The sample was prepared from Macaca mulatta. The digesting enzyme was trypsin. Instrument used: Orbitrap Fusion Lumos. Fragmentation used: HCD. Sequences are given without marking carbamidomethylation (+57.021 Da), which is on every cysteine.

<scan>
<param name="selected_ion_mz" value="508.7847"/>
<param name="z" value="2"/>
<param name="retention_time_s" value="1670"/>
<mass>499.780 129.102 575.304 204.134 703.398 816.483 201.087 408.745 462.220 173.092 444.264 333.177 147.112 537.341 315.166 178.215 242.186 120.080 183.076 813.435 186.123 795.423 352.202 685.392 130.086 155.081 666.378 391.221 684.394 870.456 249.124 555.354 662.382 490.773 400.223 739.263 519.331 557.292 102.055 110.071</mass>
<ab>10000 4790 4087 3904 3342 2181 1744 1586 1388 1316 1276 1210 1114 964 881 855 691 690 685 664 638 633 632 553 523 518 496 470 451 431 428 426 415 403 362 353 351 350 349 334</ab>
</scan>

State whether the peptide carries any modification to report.
No, none to report.

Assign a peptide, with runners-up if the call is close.
1. EALKLEEGK, almost certain

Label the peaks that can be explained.
y1	147.112
y2	204.134
y3	333.177
y4	462.220
y5	575.304
y6	703.398
y6(2+)	352.202
y7	816.483
y7(2+)	408.745
y8(2+)	444.264
b2	201.087
b5	555.354
b6	684.394
b7	813.435
b8	870.456
y1-18	129.102
y1-17	130.086
y2-18	186.123
y3-18	315.166
y5-18	557.292
y6-18	685.392
b2-18	183.076
b5-18	537.341
b6-18	666.378
b7-18	795.423
a1	102.055
a2	173.092
precursor-18(2+)	499.780
internal-LK	242.186

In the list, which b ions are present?
b2, b5, b6, b7 and b8.

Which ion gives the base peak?
The identity of the m/z 499.780 peak is precursor-18(2+): the whole peptide after loss of water.